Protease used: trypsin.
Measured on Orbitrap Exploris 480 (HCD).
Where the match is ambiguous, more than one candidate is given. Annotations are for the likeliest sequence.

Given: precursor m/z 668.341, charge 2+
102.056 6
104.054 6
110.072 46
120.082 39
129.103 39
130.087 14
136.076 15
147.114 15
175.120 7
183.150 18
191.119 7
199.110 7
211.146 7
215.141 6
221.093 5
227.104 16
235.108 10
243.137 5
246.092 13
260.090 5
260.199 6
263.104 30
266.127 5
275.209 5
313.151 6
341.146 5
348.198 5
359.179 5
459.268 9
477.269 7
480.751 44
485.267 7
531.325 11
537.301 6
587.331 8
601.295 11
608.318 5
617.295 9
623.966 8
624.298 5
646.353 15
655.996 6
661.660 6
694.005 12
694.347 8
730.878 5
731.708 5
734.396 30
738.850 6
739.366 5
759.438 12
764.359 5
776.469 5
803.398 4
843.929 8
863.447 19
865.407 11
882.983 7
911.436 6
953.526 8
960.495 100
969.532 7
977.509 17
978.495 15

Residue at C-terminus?
R, arginine.

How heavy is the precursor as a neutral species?
Result 1334.667 Da; calc: (m/z − 1.00728) × 2.

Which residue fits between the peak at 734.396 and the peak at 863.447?
Subtraction gives 129.051, which matches the residue mass of glutamate (E) (129.043).

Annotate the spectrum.
960.495 (y8); 480.751 (y8++); 120.082 (immonium F); 263.104 (b2); 734.396 (y6); 863.447 (y7); 235.108 (a2); 459.268 (y4); 587.331 (y5); 175.120 (y1); 102.056 (immonium E); 537.301 (y9++); 348.198 (a3)

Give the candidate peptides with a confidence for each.
FDIPEFQGQVR
ID confidence: 0.99

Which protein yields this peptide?
Alpha-2-macroglobulin (C3Y92_07020, A0A4P6HJG3, Solidesulfovibrio carbinolicus), residues 1184 to 1194.

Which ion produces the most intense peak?
mz=960.495; ion=y8; description=the last 8 residues (PEFQGQVR), charge 1+

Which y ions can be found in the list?
y1, y4, y5, y6, y7, y8 and y9.

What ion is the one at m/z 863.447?
You are looking at y7 at m/z 863.447, which corresponds to the last 7 residues (EFQGQVR), charge 1+.